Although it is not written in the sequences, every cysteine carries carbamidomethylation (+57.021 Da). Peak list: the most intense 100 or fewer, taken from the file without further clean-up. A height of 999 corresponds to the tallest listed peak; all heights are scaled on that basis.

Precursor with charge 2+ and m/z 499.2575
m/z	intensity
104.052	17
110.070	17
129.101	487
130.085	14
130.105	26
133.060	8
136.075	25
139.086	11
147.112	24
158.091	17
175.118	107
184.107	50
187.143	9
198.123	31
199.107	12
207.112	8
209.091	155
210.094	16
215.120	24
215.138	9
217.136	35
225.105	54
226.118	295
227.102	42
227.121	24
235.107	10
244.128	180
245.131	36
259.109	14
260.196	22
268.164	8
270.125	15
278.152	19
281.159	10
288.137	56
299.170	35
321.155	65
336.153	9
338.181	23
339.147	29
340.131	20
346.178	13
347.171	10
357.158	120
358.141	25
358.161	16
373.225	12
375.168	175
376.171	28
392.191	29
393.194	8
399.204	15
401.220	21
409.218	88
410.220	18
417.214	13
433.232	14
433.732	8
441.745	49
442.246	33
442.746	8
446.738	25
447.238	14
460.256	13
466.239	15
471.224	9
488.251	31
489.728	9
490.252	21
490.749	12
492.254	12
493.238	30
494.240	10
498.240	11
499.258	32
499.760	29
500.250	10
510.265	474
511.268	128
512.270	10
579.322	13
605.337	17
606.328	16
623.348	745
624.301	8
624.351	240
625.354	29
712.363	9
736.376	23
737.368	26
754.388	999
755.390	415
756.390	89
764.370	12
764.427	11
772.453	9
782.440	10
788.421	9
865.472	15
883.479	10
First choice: DKMITAYR
Certainty: 0.99
Alternative assignments: none
Modified residues: none
Theoretical neutral mass: 996.5063 Da
Precursor mass error: -5.8 ppm
Share of listed intensity explained: 78%
Bonds covered: 7 of 7
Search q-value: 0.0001
Taxon: Flavobacterium johnsoniae
Order not shown by the fragments: none
Marked peaks:
| m/z | ion |
|---|---|
| 104.052 | imm. M |
| 136.075 | imm. Y |
| 158.091 | y1-NH3 |
| 175.118 | y1 |
| 187.143 | IT-CO internal |
| 207.112 | AY-CO internal |
| 215.138 | IT internal |
| 217.136 | MI-CO internal |
| 226.118 | b2-H2O |
| 227.102 | b2-NH3 |
| 227.121 | b2-H2O iso1 |
| 235.107 | AY internal |
| 244.128 | b2 |
| 245.131 | MI internal |
| 321.155 | y2-NH3 |
| 336.153 | TAY internal |
| 338.181 | y2 |
| 346.178 | MIT internal |
| 347.171 | a3 |
| 357.158 | b3-H2O |
| 358.141 | b3-NH3 |
| 358.161 | b3-H2O iso1 |
| 373.225 | KMI internal |
| 375.168 | b3 |
| 376.171 | b3 iso1 |
| 392.191 | y3-NH3 |
| 393.194 | y3-NH3 iso1 |
| 409.218 | y3 |
| 410.220 | y3 iso1 |
| 417.214 | MITA internal |
| 433.232 | y7-NH3++ |
| 433.732 | y7-NH3++ iso1 |
| 441.745 | y7++ |
| 442.246 | y7++ iso1 |
| 442.746 | y7++ iso2 |
| 460.256 | a4 |
| 471.224 | b4-NH3 |
| 488.251 | b4 |
| 490.252 | p-H2O++ |
| 492.254 | y4-H2O |
| 493.238 | y4-NH3 |
| 494.240 | y4-NH3 iso1 |
| 499.258 | p++ |
| 499.760 | p++ iso1 |
| 510.265 | y4 |
| 511.268 | y4 iso1 |
| 512.270 | y4 iso2 |
| 605.337 | y5-H2O |
| 606.328 | y5-NH3 |
| 623.348 | y5 |
| 624.351 | y5 iso1 |
| 625.354 | y5 iso2 |
| 736.376 | y6-H2O |
| 737.368 | y6-NH3 |
| 754.388 | y6 |
| 755.390 | y6 iso1 |
| 756.390 | y6 iso2 |

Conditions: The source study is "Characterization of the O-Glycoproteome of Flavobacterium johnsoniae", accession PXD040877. The material is from Flavobacterium johnsoniae UW101. Experimental condition: strain: UW101; material: soluble fraction; extract: SDS-PAGE gel bands, trypsin digest. For digestion, trypsin was used. Measurements were performed with Orbitrap Fusion Lumos as the instrument.